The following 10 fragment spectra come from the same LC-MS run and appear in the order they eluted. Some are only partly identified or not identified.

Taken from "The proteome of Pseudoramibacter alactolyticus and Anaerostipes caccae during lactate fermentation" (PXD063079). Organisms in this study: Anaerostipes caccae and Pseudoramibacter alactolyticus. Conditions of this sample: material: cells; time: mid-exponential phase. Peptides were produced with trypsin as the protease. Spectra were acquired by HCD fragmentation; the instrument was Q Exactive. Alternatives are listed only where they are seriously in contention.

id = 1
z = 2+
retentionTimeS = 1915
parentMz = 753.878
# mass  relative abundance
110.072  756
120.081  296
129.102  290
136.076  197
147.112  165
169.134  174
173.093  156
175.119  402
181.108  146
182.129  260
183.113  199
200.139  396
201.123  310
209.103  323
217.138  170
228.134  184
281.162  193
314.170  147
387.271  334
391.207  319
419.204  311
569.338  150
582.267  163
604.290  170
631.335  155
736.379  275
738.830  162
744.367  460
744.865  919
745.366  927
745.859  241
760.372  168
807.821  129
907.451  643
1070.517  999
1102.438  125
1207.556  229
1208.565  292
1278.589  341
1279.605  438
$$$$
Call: QVAHYFEEDVLR picked at isotope +1, probability 99%
Calculated monoisotopic mass: 1504.7310 Da
Matched intensity: 69%
Observed mass: 1505.741 Da (M+1 peak)
Order not shown by the fragments: Q1-V2, E8-D9, V10-L11
What each peak is:
110.072 immonium H
120.081 immonium F
136.076 immonium Y
175.119 y1
181.108 int(AH-CO)
200.139 a2
209.103 int(AH)
228.134 b2
281.162 b3-H2O
387.271 y3
419.204 b4-NH3
582.267 b5-NH3
604.290 y9^2+
631.335 y5
744.367 precursor-H2O^2+
744.865 precursor-NH3^2+
745.366 precursor-NH3^2+ 13C
760.372 y6
907.451 y7
1070.517 y8
1102.438 b9-NH3
1207.556 y9
1208.565 y9 13C

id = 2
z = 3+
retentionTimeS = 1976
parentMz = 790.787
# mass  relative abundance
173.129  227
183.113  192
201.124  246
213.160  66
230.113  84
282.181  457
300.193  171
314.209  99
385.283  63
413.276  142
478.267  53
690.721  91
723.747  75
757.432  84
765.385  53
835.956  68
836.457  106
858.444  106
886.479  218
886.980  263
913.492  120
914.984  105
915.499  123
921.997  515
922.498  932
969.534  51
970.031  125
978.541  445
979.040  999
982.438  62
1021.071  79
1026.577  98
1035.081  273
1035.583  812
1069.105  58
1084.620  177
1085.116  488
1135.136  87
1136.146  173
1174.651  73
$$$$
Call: VTVLIATGFHRPTTREELISK picked at isotope +2, probability 90%
Calculated monoisotopic mass: 2367.3274 Da
Matched intensity: 87%
Observed mass: 2369.339 Da (M+2 peak)
Order not shown by the fragments: G8-K21
What each peak is:
173.129 a2
183.113 b2-H2O
201.124 b2
213.160 int(VL)
230.113 int(ATG)
282.181 b3-H2O
300.193 b3
314.209 int(TVL)
385.283 a4
413.276 b4
835.956 y14^2+
836.457 y14^2+ 13C
886.479 y15^2+
886.980 y15^2+ 13C
913.492 y16-NH3^2+
921.997 y16^2+
922.498 y16^2+ 13C
969.534 y17-H2O^2+
970.031 y17-NH3^2+
978.541 y17^2+
979.040 y17^2+ 13C
1026.577 y18-NH3^2+
1035.081 y18^2+
1035.583 y18^2+ 13C
1084.620 y19^2+
1085.116 y19^2+ 13C
1135.136 y20^2+

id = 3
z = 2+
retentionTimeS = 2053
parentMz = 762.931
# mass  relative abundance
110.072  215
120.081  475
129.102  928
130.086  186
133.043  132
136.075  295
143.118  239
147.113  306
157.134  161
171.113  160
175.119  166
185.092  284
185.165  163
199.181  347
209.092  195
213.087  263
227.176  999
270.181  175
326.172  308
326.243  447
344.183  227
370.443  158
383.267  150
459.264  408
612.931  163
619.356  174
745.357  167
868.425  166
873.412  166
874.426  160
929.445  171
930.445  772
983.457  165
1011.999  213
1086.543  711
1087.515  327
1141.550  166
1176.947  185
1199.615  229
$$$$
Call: ILVIGVGGAGNN(deam)AVNR, probability 75%; alternatively ILVIGVGGAGNNAVN(deam)R, probability 10%; alternatively ILVIGVGGAGN(deam)NAVNR, probability 5%
Same sequence; the site is what is uncertain.
Observed mass: 1523.847 Da
What each peak is (best match):
175.119 y1
199.181 a2
227.176 b2
270.181 int(VIG)
326.243 b3
383.267 int(LVIG)
459.264 y4
745.357 y7
873.412 y9
930.445 y10
1086.543 y12
1199.615 y13

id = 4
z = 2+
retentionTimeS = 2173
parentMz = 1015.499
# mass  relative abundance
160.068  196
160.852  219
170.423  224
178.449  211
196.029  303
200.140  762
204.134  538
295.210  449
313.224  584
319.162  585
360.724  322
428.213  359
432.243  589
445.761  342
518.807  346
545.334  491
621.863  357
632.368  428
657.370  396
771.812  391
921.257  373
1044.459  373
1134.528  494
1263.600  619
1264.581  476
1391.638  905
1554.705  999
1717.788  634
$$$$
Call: AKIYYQEDC(cam)NLSLLDGK, probability 99%
Calculated monoisotopic mass: 2028.9826 Da
Matched intensity: 62%
Observed mass: 2028.983 Da
Order not shown by the fragments: A1-K2, D8-L11, G16-K17
What each peak is:
200.140 b2
204.134 y2
295.210 b3-H2O
313.224 b3
319.162 y3
432.243 y4
545.334 y5
632.368 y6
1134.528 y10
1263.600 y11
1391.638 y12
1554.705 y13
1717.788 y14

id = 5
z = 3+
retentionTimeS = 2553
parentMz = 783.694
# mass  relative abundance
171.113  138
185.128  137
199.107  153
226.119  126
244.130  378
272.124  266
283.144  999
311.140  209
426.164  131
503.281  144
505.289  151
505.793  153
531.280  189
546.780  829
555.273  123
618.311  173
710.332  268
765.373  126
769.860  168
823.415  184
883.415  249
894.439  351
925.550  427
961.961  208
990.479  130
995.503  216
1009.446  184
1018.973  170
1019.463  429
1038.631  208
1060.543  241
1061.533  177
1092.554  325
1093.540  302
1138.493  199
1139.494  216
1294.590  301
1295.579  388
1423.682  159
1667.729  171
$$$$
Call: YFDGVVEDKGVEDEFDDQLK picked at isotope +2, probability 90%
Calculated monoisotopic mass: 2346.0540 Da
Matched intensity: 33%
Observed mass: 2348.060 Da (M+2 peak)
Order not shown by the fragments: Y1-F2, G4-V5, V6-K9, G10-V11, D13-E14, D17-K20
What each peak is:
272.124 int(DGV)
283.144 a2
311.140 b2
426.164 b3
503.281 y4
618.311 y5
765.373 y6
883.415 y15^2+
1009.446 y8
1018.973 y18^2+
1138.493 y9
1139.494 y9 13C
1294.590 y11

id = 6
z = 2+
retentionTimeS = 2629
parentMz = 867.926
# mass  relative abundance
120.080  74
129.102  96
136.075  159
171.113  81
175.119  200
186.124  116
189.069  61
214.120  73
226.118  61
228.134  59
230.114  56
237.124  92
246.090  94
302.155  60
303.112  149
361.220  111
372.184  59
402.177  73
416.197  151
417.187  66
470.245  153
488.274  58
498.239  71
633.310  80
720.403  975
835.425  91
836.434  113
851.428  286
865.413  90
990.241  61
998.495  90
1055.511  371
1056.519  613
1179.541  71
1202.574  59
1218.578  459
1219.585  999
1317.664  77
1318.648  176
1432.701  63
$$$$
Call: LGMNVYGYDPYVSVR picked at isotope +2, probability 99%
Calculated monoisotopic mass: 1731.8290 Da
Matched intensity: 74%
Observed mass: 1733.837 Da (M+2 peak)
Order not shown by the fragments: L1-G2, P10-V12, S13-V14
What each peak is:
136.075 immonium Y
171.113 b2
175.119 y1
186.124 int(NV-CO)
189.069 int(GM)
214.120 int(NV)
246.090 int(MN)
302.155 b3
303.112 int(GMN)
361.220 y3
416.197 b4
498.239 b5-NH3
720.403 y6
835.425 y7
836.434 y7 13C
998.495 y8
1055.511 y9
1056.519 y9 13C
1218.578 y10
1219.585 y10 13C

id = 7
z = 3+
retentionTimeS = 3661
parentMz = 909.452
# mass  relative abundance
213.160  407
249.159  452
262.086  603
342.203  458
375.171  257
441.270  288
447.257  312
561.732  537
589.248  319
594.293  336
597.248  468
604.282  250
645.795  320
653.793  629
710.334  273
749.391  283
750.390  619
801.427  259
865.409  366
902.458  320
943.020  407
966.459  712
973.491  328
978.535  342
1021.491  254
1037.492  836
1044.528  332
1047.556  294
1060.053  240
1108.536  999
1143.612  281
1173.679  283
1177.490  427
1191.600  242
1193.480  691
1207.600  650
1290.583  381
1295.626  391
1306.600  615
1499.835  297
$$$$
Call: IYESDPFAKLDQ(deam)DGVGQLIAM(ox)AAEK, probability 35%; alternatively IYESDPFAKLDQDGVGQLIAM(ox)AAEK picked at isotope +1, probability 20%; alternatively none of these, probability 45%
The 1 Da shift has two readings: isotope or deamidation.
Observed mass: 2725.334 Da
What each peak is (best match):
249.159 a2
749.391 y7
902.458 y17^2+
973.491 y9-NH3
1037.492 b19-NH3^2+
1047.556 y10
1060.053 y20^2+
1108.536 y21-H2O^2+

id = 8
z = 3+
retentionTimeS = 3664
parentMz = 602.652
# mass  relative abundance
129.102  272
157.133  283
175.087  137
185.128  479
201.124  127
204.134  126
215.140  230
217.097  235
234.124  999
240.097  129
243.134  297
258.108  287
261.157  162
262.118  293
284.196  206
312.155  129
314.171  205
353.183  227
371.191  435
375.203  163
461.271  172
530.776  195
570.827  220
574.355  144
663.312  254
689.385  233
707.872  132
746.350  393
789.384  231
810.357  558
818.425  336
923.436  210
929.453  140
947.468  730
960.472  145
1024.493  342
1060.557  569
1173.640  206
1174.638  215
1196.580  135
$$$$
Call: NFIEQIIEEDLKEGK picked at isotope +1, probability 99%
Calculated monoisotopic mass: 1803.9254 Da
Matched intensity: 50%
Observed mass: 1804.934 Da (M+1 peak)
Order not shown by the fragments: N1-F2, E4-Q5, K12-E13, G14-K15
What each peak is:
129.102 y1-H2O
204.134 y2
234.124 a2
262.118 b2
353.183 int(IEQ-H2O)
371.191 int(IEQ)
375.203 b3
461.271 y4
530.776 y9^2+
574.355 y5
689.385 y6
818.425 y7
929.453 y8-H2O
947.468 y8
1060.557 y9
1173.640 y10
1174.638 y10 13C

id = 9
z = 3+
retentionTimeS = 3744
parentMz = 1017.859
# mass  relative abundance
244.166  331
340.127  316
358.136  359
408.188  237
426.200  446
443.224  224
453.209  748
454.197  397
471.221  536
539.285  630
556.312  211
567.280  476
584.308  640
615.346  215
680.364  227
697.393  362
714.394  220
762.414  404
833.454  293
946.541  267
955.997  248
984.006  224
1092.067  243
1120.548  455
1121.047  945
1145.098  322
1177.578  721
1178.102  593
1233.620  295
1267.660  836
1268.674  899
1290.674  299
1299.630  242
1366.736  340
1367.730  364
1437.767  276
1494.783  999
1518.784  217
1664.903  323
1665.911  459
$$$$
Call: EGGNILILGGC(cam)GPM(ox)GLGAVSYALAFENKPK picked at isotope +2, probability 85%; alternatively EGGNILILGGC(cam)GP(ox)MGLGAVSYALAFENKPK picked at isotope +2, probability 15%
Same sequence; the site is what is uncertain.
Calculated monoisotopic mass: 3048.5413 Da
Matched intensity: 72%
Observed mass: 3050.555 Da (M+2 peak)
Order not shown by the fragments: E1-N4, G9-M14, G15-L16, S20-A22, E26-K28, P29-K30
What each peak is (best match):
244.166 y2
340.127 b4-H2O
358.136 b4
443.224 a5
453.209 b5-H2O
454.197 b5-NH3
471.221 b5
556.312 a6
567.280 b6-NH3
584.308 b6
615.346 y5
680.364 b7-NH3
697.393 b7
762.414 y6
833.454 y7
946.541 y8
1120.548 y22^2+
1121.047 y22^2+ 13C
1233.620 y24^2+
1267.660 y11
1268.674 y11 13C
1366.736 y12
1367.730 y12 13C
1437.767 y13
1494.783 y14
1664.903 y16
1665.911 y16 13C

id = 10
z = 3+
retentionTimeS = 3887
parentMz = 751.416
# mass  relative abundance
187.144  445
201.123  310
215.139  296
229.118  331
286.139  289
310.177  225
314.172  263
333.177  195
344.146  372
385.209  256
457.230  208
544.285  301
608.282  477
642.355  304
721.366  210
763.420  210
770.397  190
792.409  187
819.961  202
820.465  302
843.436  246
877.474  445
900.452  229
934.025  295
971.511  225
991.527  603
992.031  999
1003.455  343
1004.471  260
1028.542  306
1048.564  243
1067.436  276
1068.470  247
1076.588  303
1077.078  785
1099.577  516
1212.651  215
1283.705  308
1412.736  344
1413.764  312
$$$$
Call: VGIDLDLLEAIAKEEGFKYK picked at isotope +1, probability 99%
Calculated monoisotopic mass: 2250.2148 Da
Matched intensity: 55%
Observed mass: 2251.226 Da (M+1 peak)
Order not shown by the fragments: G2-I3, G16-K18, Y19-K20
What each peak is:
286.139 int(GID)
310.177 y2
314.172 int(LEA)
344.146 int(DLD)
385.209 b4
457.230 int(IDLD)
642.355 y5
763.420 y13^2+
819.961 y14^2+
820.465 y14^2+ 13C
877.474 y15^2+
900.452 y7
934.025 y16^2+
991.527 y17^2+
992.031 y17^2+ 13C
1028.542 y8
1076.588 y19^2+
1099.577 y9
1212.651 y10
1283.705 y11
1412.736 y12